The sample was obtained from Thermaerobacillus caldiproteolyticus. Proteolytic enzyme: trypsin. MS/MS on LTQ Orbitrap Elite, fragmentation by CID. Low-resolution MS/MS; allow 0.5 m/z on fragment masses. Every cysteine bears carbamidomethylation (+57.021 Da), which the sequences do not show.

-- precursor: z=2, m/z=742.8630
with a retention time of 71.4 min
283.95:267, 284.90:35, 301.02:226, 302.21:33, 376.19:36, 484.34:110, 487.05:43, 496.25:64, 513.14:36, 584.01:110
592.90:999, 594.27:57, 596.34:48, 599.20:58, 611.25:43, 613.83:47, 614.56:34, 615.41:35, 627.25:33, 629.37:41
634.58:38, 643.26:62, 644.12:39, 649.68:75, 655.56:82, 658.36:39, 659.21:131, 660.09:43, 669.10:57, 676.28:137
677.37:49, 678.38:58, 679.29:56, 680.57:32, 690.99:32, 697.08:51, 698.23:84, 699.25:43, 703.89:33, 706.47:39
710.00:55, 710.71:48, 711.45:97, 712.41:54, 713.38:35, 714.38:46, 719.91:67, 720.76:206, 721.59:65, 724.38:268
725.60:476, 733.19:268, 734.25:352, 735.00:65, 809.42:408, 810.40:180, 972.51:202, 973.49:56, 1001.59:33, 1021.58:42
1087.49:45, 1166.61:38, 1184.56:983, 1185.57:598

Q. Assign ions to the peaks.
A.
* 283.95 = b2-NH3 or y2
* 301.02 = b2
* 484.34 = y4
* 496.25 = b4-NH3
* 513.14 = b4
* 584.01 = y10-H2O++
* 592.90 = y10++
* 599.20 = y5
* 658.36 = b5-H2O
* 659.21 = b5-NH3
* 660.09 = b5-NH3 iso1
* 676.28 = b5
* 677.37 = b5 iso1
* 734.25 = precursor-H2O++
* 809.42 = y7
* 810.40 = y7 iso1
* 972.51 = y8
* 1087.49 = y9
* 1166.61 = y10-H2O
* 1184.56 = y10
* 1185.57 = y10 iso1

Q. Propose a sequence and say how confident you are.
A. WNPDYPIDSLHK
Reliability: 99%

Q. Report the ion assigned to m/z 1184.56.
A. m/z: 1184.56 | Ion: y10 | Description: the last 10 residues (PDYPIDSLHK), charge 1+

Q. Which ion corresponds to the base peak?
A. m/z 592.90 represents y10++, namely the last 10 residues (PDYPIDSLHK), charge 2+.

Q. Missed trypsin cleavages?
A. Zero missed sites.